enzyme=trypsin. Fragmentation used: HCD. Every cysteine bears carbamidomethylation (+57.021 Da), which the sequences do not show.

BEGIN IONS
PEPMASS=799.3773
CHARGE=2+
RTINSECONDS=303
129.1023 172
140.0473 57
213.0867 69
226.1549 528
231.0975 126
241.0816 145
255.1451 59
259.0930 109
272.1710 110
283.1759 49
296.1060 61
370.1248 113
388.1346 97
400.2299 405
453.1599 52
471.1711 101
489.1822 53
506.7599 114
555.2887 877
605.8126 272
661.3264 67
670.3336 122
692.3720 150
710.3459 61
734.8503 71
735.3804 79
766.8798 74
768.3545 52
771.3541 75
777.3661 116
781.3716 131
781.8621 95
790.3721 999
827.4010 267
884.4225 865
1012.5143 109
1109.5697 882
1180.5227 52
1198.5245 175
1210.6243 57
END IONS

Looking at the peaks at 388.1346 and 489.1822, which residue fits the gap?
A difference of 101.0476 is observed; it matches threonine (T), residue mass 101.0477.

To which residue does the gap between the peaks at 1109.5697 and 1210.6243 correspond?
With a residue mass of 101.0477, threonine (T) matches the gap of 101.0546.

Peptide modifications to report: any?
No, there is none to report.

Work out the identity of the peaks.
272.1710 y2+ +PR; 400.2299 y3+ +Q; 827.4010 y7+; 884.4225 y8+ +G; 1012.5143 y9+ +K; 506.7599 y9++; 1109.5697 y10+ +P; 555.2887 y10++; 1210.6243 y11+ +T; 605.8126 y11++; 670.3336 y12++ +E; 734.8503 y13++ +E; 259.0930 b2+ +EE; 388.1346 b3+ +E; 489.1822 b4+ +T; 771.3541 b7+ +PKG; 1198.5245 b11+; 255.1451 y2-NH3+; 661.3264 y12-H2O++; 241.0816 b2-H2O+; 370.1248 b3-H2O+; 471.1711 b4-H2O+; 231.0975 a2+; 790.3721 precursor-H2O++; 226.1549 internal PK; 283.1759 internal PKG

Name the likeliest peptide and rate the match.
EEETPKGPTNDQPR, high, 99%

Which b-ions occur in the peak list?
b2, b3, b4, b7 and b11.

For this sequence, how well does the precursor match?
That is an error of +1.3 ppm, since the calculated m/z is 799.3763.